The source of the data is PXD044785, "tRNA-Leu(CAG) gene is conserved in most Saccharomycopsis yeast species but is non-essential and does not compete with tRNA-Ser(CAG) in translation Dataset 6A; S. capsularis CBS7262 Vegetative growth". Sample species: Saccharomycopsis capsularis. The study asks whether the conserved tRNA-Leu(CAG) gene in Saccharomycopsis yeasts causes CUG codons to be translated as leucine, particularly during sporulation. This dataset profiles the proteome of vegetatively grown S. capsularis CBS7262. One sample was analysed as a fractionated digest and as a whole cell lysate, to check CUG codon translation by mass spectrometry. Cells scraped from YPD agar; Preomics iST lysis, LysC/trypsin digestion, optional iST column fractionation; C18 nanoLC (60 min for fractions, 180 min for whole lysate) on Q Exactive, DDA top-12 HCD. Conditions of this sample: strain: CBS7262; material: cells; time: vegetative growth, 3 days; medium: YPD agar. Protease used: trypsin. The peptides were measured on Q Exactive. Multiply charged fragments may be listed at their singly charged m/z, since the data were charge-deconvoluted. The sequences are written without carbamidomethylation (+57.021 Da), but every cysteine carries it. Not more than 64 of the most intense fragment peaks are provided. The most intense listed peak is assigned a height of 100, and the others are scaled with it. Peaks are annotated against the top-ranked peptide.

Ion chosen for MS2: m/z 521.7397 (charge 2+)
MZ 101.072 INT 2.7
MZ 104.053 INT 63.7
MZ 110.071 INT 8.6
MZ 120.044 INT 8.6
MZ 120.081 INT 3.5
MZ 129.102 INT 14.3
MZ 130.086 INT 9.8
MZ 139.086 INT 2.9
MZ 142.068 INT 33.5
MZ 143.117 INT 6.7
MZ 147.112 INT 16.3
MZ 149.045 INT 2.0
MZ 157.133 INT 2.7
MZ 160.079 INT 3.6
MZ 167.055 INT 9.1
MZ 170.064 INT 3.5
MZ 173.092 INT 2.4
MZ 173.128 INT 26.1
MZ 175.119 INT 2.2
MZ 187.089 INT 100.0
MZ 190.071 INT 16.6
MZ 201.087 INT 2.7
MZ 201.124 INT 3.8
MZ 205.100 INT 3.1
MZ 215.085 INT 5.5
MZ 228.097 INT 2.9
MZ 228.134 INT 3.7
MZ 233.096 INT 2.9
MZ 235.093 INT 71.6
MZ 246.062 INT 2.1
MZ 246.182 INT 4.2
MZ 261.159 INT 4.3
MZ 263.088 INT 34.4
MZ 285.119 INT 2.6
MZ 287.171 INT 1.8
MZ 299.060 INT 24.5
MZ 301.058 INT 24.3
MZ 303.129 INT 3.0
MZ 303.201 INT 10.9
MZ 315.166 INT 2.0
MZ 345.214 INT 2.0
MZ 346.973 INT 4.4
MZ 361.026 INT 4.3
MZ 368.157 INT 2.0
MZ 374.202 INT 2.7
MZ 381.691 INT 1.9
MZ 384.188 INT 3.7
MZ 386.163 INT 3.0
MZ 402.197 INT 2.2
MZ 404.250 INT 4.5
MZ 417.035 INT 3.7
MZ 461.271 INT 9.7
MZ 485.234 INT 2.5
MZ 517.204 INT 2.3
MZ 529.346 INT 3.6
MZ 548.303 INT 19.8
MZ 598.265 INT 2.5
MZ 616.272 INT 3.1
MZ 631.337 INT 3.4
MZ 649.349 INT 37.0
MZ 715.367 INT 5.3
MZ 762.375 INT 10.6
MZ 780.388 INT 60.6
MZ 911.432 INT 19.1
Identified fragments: y1 (147.11), y2 (246.18), y3 (303.20), y4 (404.25), y5 (461.27), y6 (548.30), y7 (649.35), y8 (780.39), y9 (911.43), b2 (263.09), y1-H2O (129.10), y1-NH3 (130.09), y7-H2O (631.34), y8-H2O (762.38), y8-H2O++ (381.69), a2 (235.09), int. MT-CO (205.10), int. MT-H2O (215.09), int. MT (233.10), int. SGTG (303.13), int. GTGV (315.17), M immonium (104.05)
Matches:
  MMMTSGTGVK (confidence 0.99)
PTMs: none; Elemental formula: C41H75N11O14S3; Calculated mass: 1041.4657 Da; Precursor mass error: -0.8 ppm; Explained intensity: 54%; Bond coverage: 9 of 9; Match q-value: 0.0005; Precursor neutral mass: 1041.465 Da; Order not shown by the fragments: none